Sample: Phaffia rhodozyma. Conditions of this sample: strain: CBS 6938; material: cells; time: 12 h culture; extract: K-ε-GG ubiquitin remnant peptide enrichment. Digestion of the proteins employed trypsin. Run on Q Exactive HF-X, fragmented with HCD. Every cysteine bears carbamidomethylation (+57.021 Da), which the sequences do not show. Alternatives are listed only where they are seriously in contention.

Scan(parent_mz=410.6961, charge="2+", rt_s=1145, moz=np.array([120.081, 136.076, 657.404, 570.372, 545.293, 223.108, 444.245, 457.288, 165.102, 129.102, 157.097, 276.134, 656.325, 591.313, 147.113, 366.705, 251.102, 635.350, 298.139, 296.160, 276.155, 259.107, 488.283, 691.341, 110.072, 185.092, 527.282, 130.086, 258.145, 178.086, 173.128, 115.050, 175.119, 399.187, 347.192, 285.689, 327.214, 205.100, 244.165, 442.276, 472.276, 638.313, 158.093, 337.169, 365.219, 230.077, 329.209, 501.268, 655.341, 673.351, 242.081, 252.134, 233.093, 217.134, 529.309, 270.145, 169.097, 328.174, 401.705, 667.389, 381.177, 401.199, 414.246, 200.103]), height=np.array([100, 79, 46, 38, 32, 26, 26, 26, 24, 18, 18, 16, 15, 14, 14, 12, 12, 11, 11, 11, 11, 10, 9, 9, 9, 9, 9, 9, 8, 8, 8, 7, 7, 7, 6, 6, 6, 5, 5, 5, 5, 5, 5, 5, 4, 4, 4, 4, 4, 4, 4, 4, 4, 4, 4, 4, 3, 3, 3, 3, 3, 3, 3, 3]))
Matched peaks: b2 (115.050); immonium F (120.081); y1-H2O (129.102); y1-NH3 (130.086); y1 (147.113); b3 (230.077); y5++ (296.160); int. PEA (298.139); y3 (365.219); y5 (591.313)
Putative IDs:
#1 GGDPEAFK (prob. 90%)
Mods: none | Intensity explained: 24% | Cleavages seen: 4 of 7 | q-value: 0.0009 | Protein: Chaperone regulator (A0A0F7SQ44) | Protein's organism: Phaffia rhodozyma | Residues whose order the peaks leave open: P4-E5, A6-F7